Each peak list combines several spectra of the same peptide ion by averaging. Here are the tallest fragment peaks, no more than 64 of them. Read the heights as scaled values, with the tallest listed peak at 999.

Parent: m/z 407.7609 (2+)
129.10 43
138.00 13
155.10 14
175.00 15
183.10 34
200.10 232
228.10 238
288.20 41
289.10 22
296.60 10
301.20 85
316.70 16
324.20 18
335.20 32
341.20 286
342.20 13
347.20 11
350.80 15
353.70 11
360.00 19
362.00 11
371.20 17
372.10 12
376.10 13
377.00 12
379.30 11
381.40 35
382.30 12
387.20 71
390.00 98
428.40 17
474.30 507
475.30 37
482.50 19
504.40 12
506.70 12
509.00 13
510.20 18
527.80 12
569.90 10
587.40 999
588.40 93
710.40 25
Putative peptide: NLISVLR
Certainty: moderate
Close rivals: NLLSVIR, very low
The I/L forms fit the peaks equally well.
Labelled peaks, taking the likeliest candidate: 200.10 = a2; 228.10 = b2; 288.20 = y2; 341.20 = b3; 387.20 = y3; 474.30 = y4; 475.30 = y4 isotope; 587.40 = y5; 588.40 = y5 isotope

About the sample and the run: The specimen is from Schizosaccharomyces pombe. Fragmentation mode: CID. Fragment masses are of low resolution, good to about 0.5 m/z.